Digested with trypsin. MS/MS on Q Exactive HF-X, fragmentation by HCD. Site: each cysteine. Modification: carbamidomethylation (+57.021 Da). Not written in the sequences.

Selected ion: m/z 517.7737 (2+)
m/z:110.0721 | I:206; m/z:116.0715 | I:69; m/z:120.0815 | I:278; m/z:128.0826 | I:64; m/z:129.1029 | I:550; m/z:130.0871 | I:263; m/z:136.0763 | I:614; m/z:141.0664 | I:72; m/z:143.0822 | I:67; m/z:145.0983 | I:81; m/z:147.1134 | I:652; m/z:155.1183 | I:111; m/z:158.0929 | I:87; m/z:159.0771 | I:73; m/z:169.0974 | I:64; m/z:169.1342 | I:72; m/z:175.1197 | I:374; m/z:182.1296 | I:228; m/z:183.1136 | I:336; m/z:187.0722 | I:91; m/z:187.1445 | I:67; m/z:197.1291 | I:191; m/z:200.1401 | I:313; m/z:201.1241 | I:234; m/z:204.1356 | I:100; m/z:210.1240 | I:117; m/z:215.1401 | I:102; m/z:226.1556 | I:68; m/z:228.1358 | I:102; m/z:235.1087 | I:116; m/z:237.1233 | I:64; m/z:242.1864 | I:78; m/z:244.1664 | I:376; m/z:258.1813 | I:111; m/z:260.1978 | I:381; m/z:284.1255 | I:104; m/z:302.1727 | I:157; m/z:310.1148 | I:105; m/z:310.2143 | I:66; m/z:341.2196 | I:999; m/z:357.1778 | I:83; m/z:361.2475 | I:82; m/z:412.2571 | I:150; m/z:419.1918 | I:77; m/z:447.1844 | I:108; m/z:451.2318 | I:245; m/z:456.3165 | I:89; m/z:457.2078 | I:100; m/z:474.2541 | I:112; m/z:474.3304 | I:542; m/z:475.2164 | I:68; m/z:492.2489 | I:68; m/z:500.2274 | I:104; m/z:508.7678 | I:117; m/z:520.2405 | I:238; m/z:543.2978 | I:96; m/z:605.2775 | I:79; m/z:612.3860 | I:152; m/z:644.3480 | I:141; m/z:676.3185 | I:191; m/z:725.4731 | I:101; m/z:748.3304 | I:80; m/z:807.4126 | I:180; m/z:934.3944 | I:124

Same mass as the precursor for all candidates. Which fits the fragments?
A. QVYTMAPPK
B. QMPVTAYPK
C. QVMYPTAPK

Candidate A, QVYTMAPPK. How many b and y ions match? 9 for A, 2 for B and 4 for C.

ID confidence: 0.99
Interpreted peaks: {"y1-H2O": 129.1029, "y1-NH3": 130.0871, "Y immonium": 136.0763, "y1": 147.1134, "a2": 200.1401, "b2-H2O": 210.1240, "y2-H2O": 226.1556, "b2": 228.1358, "y2": 244.1664, "y3": 341.2196, "y4": 412.2571, "b4-NH3": 475.2164, "b4": 492.2489, "precursor-H2O^2+": 508.7678, "y5": 543.2978, "b5-H2O": 605.2775, "y6": 644.3480, "b6-H2O": 676.3185, "y7": 807.4126}